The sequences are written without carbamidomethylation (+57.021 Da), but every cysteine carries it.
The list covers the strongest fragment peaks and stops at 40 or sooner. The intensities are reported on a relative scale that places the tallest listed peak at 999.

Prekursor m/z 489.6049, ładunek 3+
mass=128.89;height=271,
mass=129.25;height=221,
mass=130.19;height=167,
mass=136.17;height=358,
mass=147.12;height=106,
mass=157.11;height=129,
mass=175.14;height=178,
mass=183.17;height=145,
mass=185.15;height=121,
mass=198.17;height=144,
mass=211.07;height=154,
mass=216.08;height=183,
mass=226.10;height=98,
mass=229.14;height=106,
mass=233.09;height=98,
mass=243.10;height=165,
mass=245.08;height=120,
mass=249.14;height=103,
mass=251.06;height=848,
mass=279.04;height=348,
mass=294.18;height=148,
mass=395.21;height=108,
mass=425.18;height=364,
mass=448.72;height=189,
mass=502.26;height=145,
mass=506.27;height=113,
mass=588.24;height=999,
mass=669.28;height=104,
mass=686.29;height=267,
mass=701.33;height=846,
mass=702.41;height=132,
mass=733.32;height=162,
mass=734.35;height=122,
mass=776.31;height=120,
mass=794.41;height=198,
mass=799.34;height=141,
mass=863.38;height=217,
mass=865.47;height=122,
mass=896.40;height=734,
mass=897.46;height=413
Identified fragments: {"136.17": "immonium Y", "147.12": "y1", "198.17": "y3++", "211.07": "b2-NH3", "294.18": "y2", "395.21": "y3", "425.18": "b4-H2O", "448.72": "y7++", "506.27": "y4-NH3", "669.28": "y5-NH3", "686.29": "y5", "799.34": "y6", "896.40": "y7", "897.46": "y7 iso1"}
Ranked matches:
  LNQSKPLYQTFK, 99%
Calculated monoisotopic mass: 1465.7929 Da
Cleavages seen: 6 of 11
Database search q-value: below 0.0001
From protein: oligopeptidase A (Tery_4649, Q10VV5)
Residues: 106-117
Protein's organism: Trichodesmium erythraeum

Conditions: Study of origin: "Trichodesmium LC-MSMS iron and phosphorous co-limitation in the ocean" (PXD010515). Organism: Trichodesmium erythraeum IMS101. The digestion used trypsin. Mass spectrometer used: Orbitrap Fusion. Fragment m/z values are accurate only to about 0.5.